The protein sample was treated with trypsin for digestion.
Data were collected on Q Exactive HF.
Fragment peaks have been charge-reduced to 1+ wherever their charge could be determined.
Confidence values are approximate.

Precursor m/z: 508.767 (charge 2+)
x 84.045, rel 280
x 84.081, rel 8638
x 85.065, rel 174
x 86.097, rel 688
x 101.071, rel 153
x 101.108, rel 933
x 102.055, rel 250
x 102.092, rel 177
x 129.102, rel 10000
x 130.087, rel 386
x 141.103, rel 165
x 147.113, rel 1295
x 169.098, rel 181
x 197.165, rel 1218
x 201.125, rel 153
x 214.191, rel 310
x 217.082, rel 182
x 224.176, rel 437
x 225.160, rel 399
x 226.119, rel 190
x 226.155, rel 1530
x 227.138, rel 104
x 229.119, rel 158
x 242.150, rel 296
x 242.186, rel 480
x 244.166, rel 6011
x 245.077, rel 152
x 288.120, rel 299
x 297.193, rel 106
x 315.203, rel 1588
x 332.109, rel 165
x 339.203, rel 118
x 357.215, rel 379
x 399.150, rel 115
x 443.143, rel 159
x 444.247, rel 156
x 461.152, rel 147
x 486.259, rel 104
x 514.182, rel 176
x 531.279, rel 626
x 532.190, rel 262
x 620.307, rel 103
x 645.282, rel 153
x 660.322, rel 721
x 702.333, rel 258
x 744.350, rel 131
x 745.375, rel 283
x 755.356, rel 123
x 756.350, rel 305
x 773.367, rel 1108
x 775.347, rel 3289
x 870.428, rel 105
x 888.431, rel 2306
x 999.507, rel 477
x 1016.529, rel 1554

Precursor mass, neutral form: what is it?
Neutral mass = 2 × (m/z − 1.00728) = 1015.519 Da.

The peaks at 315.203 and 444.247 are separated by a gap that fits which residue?
gap=129.044; residue=glutamine (Q) with deamidation; residue mass=129.043

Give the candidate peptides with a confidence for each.
KLN[Deamidated]ESQ[Deamidated]APK
Reliability: 99%

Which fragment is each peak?
immonium E-18 (84.045); immonium K-17 (84.081); immonium L/I (86.097); a1 (101.108); immonium E (102.055); y1-18 (129.102); y1-17 (130.087); int(AP-28) (141.103); y1 (147.113); int(AP) (169.098); int(LN[Deamidated]-28) (201.125); a2 (214.191); int(ES) (217.082); b2-18 (224.176); b2-17 (225.160); y2-18 (226.155); y2-17 (227.138); int(LN[Deamidated]) (229.119); b2 (242.186); y2 (244.166); int(N[Deamidated]E) (245.077); int(SQ[Deamidated]A) (288.120); y3-18 (297.193); y3 (315.203); int(N[Deamidated]ES) (332.109); b3-18 (339.203); b3 (357.215); y4 (444.247); int(N[Deamidated]ESQ[Deamidated]) (461.152); b4 (486.259); y5 (531.279); y6 (660.322); b6 (702.333); a7 (745.375); b7-18 (755.356); b7-17 (756.350); b7 (773.367); y7 (775.347); b8 (870.428); y8 (888.431); prec (1016.529)